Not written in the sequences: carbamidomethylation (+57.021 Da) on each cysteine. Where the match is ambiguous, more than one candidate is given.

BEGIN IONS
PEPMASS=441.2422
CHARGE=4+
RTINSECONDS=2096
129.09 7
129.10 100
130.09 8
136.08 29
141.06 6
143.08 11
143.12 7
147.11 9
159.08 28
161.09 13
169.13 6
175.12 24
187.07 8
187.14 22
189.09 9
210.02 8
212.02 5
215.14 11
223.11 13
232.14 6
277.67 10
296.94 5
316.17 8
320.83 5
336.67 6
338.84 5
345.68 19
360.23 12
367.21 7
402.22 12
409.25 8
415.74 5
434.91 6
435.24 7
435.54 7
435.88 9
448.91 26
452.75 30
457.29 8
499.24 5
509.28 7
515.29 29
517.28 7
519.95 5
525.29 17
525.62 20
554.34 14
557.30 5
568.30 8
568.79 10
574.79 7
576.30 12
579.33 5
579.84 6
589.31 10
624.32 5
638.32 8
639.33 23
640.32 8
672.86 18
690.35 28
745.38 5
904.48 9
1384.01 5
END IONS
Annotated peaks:
ion	m/z
y1 +R	175.12
y2 +G	232.14
y3 +K	360.23
y5 +ND	589.31
y6 +T	690.35
y6++	345.68
y7++ +I	402.22
y8 +T	904.48
y8++	452.75
y9++ +I	509.28
y14+++	525.29
b2 +ST	189.09
b7	745.38
y6-H2O++	336.67
a2	161.09
y14+++ M+1	525.62
Peptide call: STGKENKITITNDKGR, 0.99
Molecular formula: C72H128N24O27
Mass error: +0.9 ppm
Explained intensity: 28%
Cleavages seen: 9 of 15
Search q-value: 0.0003
Neutral mass: 1760.940 Da

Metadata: Species listed for the study: Homo sapiens and Mus musculus. Digestion protease: trypsin. Note that the instrument was Q Exactive.